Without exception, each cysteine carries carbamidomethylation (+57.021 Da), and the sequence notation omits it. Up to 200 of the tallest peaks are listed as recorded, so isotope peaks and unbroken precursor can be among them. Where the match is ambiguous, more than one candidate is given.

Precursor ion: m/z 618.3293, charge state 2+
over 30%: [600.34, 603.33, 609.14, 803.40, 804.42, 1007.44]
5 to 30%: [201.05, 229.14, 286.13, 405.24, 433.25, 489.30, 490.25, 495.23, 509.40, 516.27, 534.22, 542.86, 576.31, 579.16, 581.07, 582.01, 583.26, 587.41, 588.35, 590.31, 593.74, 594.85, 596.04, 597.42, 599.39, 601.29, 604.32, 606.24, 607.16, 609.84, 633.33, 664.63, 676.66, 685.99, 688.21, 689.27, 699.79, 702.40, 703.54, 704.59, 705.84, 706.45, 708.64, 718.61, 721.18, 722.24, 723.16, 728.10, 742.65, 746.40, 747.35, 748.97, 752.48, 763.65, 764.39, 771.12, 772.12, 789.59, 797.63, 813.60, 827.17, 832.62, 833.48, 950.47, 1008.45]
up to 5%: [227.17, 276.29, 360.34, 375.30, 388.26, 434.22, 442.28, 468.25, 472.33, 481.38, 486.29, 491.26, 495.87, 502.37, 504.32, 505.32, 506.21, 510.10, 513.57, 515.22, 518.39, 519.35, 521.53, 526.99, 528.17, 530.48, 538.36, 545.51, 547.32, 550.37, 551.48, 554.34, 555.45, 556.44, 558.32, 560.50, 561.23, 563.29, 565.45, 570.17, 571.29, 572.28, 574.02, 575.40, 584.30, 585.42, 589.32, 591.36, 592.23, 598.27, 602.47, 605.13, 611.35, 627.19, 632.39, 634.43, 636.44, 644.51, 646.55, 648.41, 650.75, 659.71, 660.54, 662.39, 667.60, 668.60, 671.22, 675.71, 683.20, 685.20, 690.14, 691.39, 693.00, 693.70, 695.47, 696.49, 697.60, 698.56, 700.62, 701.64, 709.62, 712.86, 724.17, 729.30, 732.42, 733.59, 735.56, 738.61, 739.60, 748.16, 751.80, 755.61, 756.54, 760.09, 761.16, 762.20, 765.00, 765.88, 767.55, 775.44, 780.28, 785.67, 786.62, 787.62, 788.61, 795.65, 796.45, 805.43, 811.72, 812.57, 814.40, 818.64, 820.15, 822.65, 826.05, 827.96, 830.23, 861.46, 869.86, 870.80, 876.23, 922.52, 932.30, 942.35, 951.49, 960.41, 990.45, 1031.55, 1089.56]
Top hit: DLGFTVLDVEK (99%)
Modifications: none
Formula: C56H90N12O19
Matched intensity: 40%
Backbone bonds with an ion: 8 of 10
Measured neutral mass: 1234.644 Da
Order not shown by the fragments: D1-L2, V9-E10
Identified fragments: y3 at 375.30, y4 at 490.25, y5 at 603.33, y6 at 702.40, y7 at 803.40, y8 at 950.47, y9 at 1007.44, b2 at 229.14, b3 at 286.13, b4 at 433.25, b5 at 534.22, b6 at 633.33, b7 at 746.40, b8 at 861.46, b10 at 1089.56, b5-H2O at 516.27, a2 at 201.05, a4 at 405.24, parent-H2O++ at 609.14, b4 isotope at 434.22, y4 isotope at 491.26, y5 isotope at 604.32, b6 isotope at 634.43, y6 isotope at 703.54, b7 isotope at 747.35, y7 isotope at 804.42, y8 isotope at 951.49, y9 isotope at 1008.45

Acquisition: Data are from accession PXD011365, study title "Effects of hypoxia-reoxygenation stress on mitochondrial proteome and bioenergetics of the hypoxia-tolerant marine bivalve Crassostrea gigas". The sample comes from Magallana gigas. Enzymatic digestion was performed using trypsin. Fragment masses are of low resolution, good to about 0.5 m/z.